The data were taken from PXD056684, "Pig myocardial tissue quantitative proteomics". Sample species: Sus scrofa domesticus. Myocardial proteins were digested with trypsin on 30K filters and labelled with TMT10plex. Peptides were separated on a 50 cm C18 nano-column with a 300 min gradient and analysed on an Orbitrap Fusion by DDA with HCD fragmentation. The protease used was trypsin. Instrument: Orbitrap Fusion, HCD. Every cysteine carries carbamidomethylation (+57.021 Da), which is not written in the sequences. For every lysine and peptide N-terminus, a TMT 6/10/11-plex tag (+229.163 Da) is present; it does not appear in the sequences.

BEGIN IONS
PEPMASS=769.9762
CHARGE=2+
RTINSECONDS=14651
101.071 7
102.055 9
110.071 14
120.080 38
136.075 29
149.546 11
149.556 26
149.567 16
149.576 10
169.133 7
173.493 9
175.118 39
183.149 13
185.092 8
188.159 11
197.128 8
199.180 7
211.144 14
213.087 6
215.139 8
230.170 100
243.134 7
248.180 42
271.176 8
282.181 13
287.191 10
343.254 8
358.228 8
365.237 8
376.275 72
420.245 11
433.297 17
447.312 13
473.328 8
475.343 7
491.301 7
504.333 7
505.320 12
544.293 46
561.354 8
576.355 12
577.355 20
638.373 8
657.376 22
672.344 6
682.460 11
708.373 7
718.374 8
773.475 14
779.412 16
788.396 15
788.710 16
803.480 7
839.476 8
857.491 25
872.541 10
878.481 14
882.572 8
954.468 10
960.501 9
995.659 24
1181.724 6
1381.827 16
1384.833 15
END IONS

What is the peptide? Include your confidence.
GAADLLSPLALLR (firm, 99%)

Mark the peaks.
* 175.118 = y(1)
* 682.460 = y(6)
* 882.572 = y(8)
* 995.659 = y(9)
* 1181.724 = y(11)
* 287.191 = b(1)
* 358.228 = b(2)
* 544.293 = b(4)
* 657.376 = b(5)
* 857.491 = b(7)
* 271.176 = y(2)-NH3
* 839.476 = b(7)-H2O
* 282.181 = int. PLA
* 230.170 = whole tag